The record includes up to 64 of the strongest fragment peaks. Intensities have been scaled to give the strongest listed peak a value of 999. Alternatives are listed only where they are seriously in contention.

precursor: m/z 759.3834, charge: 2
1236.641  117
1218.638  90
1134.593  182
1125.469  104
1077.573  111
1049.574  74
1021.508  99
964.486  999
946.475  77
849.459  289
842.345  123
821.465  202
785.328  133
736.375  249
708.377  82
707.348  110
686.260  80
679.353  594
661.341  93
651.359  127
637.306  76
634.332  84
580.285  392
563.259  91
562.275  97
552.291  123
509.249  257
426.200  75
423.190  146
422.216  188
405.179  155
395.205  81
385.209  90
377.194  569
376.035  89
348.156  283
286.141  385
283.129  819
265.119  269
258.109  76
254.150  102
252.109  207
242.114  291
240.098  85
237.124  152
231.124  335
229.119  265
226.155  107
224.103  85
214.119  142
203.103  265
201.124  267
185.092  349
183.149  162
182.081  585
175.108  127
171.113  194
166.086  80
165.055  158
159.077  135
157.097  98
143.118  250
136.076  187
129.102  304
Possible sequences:
  [Acetyl]-SKHNAVGIDLGTTY (prob. 95%)
Modified residues: acetylation on the N-terminus
Calculated monoisotopic mass: 1516.7522 Da
Error: +0.0 ppm
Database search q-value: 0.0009
Organism: Caenorhabditis elegans
Precursor neutral mass: 1516.752 Da
Interpreted peaks: 182.081 -> y1 +Y; 283.129 -> y2 +T; 395.205 -> b3 +[Acetyl]-SKH; 509.249 -> b4 +N; 580.285 -> b5 +A; 679.353 -> b6 +V; 736.375 -> b7 +G; 849.459 -> b8 +I; 964.486 -> b9 +D; 1077.573 -> b10 +L; 1134.593 -> b11 +G; 265.119 -> y2-H2O; 423.190 -> y4-H2O; 377.194 -> b3-H2O; 562.275 -> b5-H2O; 563.259 -> b5-NH3; 661.341 -> b6-H2O; 946.475 -> b9-H2O; 552.291 -> a5; 651.359 -> a6; 708.377 -> a7; 821.465 -> a8; 1049.574 -> a10; 129.102 -> internal VG-CO; 143.118 -> internal AV-CO; 157.097 -> internal VG; 159.077 -> internal GT; 171.113 -> internal AV; 175.108 -> internal TT-CO; 185.092 -> internal TT-H2O; 201.124 -> internal ID-CO; 203.103 -> internal TT; 229.119 -> internal ID; 252.109 -> internal HN; 286.141 -> internal GID; 385.209 -> internal VGID; 422.216 -> internal HNAV; 136.076 -> imm(Y)

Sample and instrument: Source species: Caenorhabditis elegans. The sample: strain: syp-4::ha(ie29); gfp::cosa-1(meIs8); genotype: HA-tagged SYP-4, GFP-tagged COSA-1; material: meiotic nuclei from germline; time: young adult (48 hours after L1); medium: peptone-enriched nematode growth medium with E. coli OP50; treatment: bait: anti-HA antibody (SYP-4::HA); extract: anti-HA immunoprecipitation, in-gel digestion. The proteins had been digested by chymotrypsin.